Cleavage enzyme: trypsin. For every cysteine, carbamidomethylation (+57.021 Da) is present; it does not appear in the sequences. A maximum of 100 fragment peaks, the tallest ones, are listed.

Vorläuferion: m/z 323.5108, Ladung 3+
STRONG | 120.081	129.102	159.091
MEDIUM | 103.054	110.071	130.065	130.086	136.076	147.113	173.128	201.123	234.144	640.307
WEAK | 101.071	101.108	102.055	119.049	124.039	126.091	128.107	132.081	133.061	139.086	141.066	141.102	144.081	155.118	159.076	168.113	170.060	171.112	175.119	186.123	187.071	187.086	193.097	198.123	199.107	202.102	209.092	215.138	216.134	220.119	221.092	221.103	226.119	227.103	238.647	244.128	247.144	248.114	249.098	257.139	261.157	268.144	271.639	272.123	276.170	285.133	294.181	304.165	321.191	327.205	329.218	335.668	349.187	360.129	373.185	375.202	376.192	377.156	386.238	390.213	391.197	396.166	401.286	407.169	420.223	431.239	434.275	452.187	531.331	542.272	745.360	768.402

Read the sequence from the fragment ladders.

For the precursor at m/z 323.5108 in charge state 3+, the neutral mass is 967.511 Da.

y-ion ladder, read starting at the C-terminus, from H2O plus a proton (19.018):
y1 147.113: +128.095 = K
y2 234.144: +87.031 = S
y3 420.223: +186.079 = W
y5 640.307: +220.084 = a gap that fits G + Y (order open)
y6 768.402: +128.095 = K
From: last y ion; to: whole peptide (MH+); difference: 200.12 = a gap that fits L/I + S, or T + V (order open)

From the N-terminus, the b series, with one proton (1.007) as its origin:
b2 201.123: +200.116 = a gap that fits L/I + S, or T + V (order open)
b3 329.218: +128.095 = K
b4 386.238: +57.020 = G

Joining the ladders at b 386.238 and y 420.223: 163.06 = Y

Sequence with mass gaps: <200.116>KGYWSK.

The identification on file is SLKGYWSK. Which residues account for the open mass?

200.116: SL, 200.116 by calculation
The whole peptide comes to 967.513 Da, against 967.511 measured.

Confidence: 99%
What each peak is: 101.11 (K immonium), 129.10 (y(1)-H2O), 130.09 (y(1)-NH3), 136.08 (Y immonium), 147.11 (y(1)), 159.09 (W immonium), 173.13 (a(2)), 201.12 (b(2)), 202.10 (y(3)-NH3 2+), 216.13 (y(2)-H2O), 234.14 (y(2)), 329.22 (b(3)), 349.19 (internal-KGY), 376.19 (y(6)-NH3 2+), 386.24 (b(4)), 407.17 (internal-GYW), 420.22 (y(3)), 640.31 (y(5)), 768.40 (y(6))